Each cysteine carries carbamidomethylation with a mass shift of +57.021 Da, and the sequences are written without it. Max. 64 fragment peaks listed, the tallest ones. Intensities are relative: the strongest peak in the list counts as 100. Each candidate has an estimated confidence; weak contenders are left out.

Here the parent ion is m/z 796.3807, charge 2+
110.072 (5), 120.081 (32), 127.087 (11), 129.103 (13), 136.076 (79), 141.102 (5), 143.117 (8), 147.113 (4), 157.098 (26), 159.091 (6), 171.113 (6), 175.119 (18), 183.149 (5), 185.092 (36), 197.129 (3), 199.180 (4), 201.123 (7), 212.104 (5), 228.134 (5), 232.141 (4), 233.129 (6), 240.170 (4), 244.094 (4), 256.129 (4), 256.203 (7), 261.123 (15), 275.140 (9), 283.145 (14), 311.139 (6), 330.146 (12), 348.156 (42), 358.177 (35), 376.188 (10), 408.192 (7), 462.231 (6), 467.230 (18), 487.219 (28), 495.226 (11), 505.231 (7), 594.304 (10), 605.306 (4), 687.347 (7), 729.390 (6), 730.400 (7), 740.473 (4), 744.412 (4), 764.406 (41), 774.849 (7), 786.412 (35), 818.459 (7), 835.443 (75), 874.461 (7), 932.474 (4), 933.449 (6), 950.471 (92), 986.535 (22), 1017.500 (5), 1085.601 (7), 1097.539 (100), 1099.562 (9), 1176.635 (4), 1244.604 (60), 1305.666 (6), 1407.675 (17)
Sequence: SPYFFN(deam)AGLFNTGR
Confidence in the match: high
Alternative assignments: none in contention
Modifications: deamidation on N6 | Formula: C75H102N18O21 | Error: +0.1 ppm | Backbone bonds with an ion: 9 of 13 | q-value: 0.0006 | Observed mass: 1590.747 Da | Order not shown by the fragments: S1-P2, G8-L9, F10-T12
Peaks accounted for: 175.119 -> y1 | 232.141 -> y2 | 594.304 -> y5 | 764.406 -> y7 | 835.443 -> y8 | 950.471 -> y9 | 1097.539 -> y10 | 1244.604 -> y11 | 1407.675 -> y12 | 185.092 -> b2 | 348.156 -> b3 | 495.226 -> b4 | 933.449 -> y9-NH3 | 467.230 -> y9-NH3²⁺ | 330.146 -> b3-H2O | 157.098 -> a2 | 143.117 -> int(GL-CO) | 171.113 -> int(GL) | 233.129 -> int(PY-CO) | 244.094 -> int(N(deam)AG) | 261.123 -> int(PY) | 283.145 -> int(YF-CO) | 311.139 -> int(YF) | 408.192 -> int(PYF) | 120.081 -> imm F | 136.076 -> imm Y

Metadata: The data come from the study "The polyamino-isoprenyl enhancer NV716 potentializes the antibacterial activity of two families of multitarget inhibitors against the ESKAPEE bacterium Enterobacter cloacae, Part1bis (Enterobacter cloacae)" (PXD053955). The biological source of the sample is Enterobacter cloacae. The sample: strain: ATCC 23355; material: cell lysate; extract: streptavidin enrichment of click-labelled proteins. Digestion: trypsin. Spectrometer: Q Exactive Plus. Multiply charged fragments may be listed at their singly charged m/z, since the data were charge-deconvoluted.